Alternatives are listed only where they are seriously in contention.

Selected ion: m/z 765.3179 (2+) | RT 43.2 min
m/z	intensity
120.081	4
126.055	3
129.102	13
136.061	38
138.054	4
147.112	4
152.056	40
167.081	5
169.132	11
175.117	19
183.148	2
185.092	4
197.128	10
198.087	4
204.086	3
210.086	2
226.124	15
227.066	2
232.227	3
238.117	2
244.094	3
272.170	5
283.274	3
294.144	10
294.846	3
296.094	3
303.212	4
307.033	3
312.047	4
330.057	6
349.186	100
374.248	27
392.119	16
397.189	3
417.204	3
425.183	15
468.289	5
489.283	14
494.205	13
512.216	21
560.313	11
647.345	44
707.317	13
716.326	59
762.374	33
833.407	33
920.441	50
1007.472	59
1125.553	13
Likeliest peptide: [Gln->pyro-Glu]-QLS[Phospho]MSSADSADAKR
Confidence: 0.99
Elemental formula: C57H97N18O27PS
Precursor error: -1.1 ppm
Source protein: Protein PRRC2B (PRRC2B, Q5JSZ5)
Organism: Homo sapiens
Precursor neutral mass: 1528.621 Da
Residues the ladder does not order: Q1-S3
Peaks accounted for:
175.117	y1
303.212	y2
374.248	y3
489.283	y4
560.313	y5
647.345	y6
762.374	y7
833.407	y8
417.204	y8++
920.441	y9
1007.472	y10
392.119	b3
294.144	b3-H3PO4
425.183	b4-H3PO4
512.216	b5-H3PO4
197.128	a2
716.326	precursor-H3PO4++

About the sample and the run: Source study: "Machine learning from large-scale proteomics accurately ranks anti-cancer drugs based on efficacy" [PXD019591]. The sample material stems from Homo sapiens. Experimental condition: material: cancer cell line. The proteins were cleaved with trypsin. Tandem mass spectra were obtained on Q Exactive Plus.